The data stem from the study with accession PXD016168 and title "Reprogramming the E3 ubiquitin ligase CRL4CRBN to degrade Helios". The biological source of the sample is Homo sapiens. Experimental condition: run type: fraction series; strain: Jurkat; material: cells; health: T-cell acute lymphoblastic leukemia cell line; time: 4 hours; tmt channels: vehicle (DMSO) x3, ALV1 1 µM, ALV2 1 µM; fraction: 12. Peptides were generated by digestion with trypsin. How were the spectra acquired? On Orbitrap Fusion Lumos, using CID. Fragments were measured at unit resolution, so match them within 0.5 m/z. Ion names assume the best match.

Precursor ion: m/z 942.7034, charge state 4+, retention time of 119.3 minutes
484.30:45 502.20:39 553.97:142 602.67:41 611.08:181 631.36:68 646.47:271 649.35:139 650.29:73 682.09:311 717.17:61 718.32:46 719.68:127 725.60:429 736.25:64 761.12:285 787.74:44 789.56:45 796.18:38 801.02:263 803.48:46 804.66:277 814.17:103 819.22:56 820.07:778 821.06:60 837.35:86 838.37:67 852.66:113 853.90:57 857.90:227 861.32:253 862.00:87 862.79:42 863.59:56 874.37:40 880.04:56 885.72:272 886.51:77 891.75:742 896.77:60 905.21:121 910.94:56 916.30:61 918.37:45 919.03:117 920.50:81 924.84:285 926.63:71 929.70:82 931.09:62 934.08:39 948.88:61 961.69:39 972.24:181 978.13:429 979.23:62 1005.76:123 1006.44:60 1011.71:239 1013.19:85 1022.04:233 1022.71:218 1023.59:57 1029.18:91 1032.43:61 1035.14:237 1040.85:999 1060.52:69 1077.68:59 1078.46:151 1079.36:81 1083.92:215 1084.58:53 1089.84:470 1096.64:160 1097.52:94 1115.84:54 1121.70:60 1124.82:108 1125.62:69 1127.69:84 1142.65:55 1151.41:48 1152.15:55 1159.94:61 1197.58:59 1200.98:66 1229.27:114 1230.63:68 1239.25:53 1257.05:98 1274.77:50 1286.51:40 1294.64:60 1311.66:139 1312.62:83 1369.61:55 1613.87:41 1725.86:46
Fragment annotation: 553.97 y6²⁺, 611.08 y7²⁺ +N, 646.47 y8²⁺ +A, 725.60 y10²⁺ +SA, 761.12 y11²⁺ +A, 804.66 y12²⁺ +S, 905.21 y14²⁺ +SN, 1022.04 y16²⁺ +M(+15.99)S, 719.68 y17³⁺ +I, 1152.15 y18²⁺ +F, 801.02 y19³⁺ +P, 1229.27 y20²⁺ +G, 820.07 y20³⁺, 857.90 y21³⁺ +N, 891.75 y22³⁺ +T, 924.84 y23³⁺ +V, 978.13 y24³⁺ +C(+57.02), 1011.71 y25³⁺ +T, 1040.85 y26³⁺ +S, 1089.84 y27³⁺ +F, 502.20 b5, 649.35 b6 +F, 736.25 b7 +S, 837.35 b8 +T, 1096.64 b10 +C(+57.02)V, 1197.58 b11 +T, 1311.66 b12 +N, 1725.86 b16, 863.59 b16²⁺, 1124.82 b21²⁺, 1239.25 b24²⁺ +ASA, 1013.19 y16-H2O²⁺, 484.30 b5-H2O, 631.36 b6-H2O, 682.09 y9²⁺ or y16³⁺, 1078.46 b10-H2O or y17²⁺, 650.29 b6 M+1, 1097.52 b10 M+1, 1312.62 b12 M+1
Proposed sequence: GSDELFSTC(+57.02)VTNGPFIM(+15.99)SSNSASAANGNDSK(+229.16)K(+229.16)
Confidence in the match: 0.99
Molecular formula: C151[13C]8H253N41[15N]2O58S2 | Theoretical neutral mass: 3766.7820 Da | Precursor error: +0.7 ppm | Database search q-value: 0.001 | Species: Homo sapiens | Precursor neutral mass: 3766.784 Da | Residues whose order the peaks leave open: G1-L5, M17-S18, S19-N20, S23-A24, G27-K32